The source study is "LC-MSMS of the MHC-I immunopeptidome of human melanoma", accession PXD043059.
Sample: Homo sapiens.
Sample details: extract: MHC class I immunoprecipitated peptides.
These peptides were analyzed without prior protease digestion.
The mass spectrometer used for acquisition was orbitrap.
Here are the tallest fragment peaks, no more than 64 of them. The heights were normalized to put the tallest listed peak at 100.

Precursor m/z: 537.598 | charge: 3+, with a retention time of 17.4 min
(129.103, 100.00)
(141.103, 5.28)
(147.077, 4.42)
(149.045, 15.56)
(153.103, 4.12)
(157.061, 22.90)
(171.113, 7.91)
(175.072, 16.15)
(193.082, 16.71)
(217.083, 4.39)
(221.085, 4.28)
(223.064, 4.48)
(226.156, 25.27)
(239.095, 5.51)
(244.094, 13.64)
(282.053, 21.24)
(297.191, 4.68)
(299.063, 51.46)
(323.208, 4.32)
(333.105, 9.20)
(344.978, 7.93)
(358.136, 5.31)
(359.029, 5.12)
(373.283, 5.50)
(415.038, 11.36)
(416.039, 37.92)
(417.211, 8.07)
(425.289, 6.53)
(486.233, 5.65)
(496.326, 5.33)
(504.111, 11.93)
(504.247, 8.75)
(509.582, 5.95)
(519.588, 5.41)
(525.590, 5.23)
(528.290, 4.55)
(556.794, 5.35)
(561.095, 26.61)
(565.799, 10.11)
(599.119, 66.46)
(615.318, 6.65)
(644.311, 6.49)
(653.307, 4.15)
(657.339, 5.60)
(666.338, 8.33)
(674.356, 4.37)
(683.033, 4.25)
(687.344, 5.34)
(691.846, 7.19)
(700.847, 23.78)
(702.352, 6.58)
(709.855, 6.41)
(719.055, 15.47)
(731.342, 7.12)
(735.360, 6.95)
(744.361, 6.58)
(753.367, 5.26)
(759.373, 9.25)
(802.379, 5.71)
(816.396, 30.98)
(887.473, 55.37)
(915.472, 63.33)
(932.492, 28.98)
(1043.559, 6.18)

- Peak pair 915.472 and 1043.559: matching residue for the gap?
  The spacing of 128.087 matches lysine (K), whose residue mass is 128.095.

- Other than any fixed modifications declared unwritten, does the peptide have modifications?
  Nope.

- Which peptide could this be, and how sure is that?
  IGGRGSSSGGVKSSGGSSS
Reliability: 99%

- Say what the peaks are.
  915.472: b11; 887.473: a11; 816.396: b10; 700.847: b17-18^2+; 193.082: y2; 175.072: y2-18; 565.799: b13^2+; 759.373: b9; 666.338: b16^2+; 171.113: b2; 615.318: b7; 702.352: b8; 744.361: b18-18^2+; 709.855: b17^2+; 1043.559: b12; 556.794: b13-18^2+; 753.367: b18^2+; 528.290: b6; 674.356: a8; 153.103: b2-18

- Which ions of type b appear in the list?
  b2, b6, b7, b8, b9, b10, b11, b12, b13, b16, b17 and b18.

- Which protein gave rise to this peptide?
  Keratin, type II cytoskeletal 1 (KRT1, P04264), residues 613 to 631.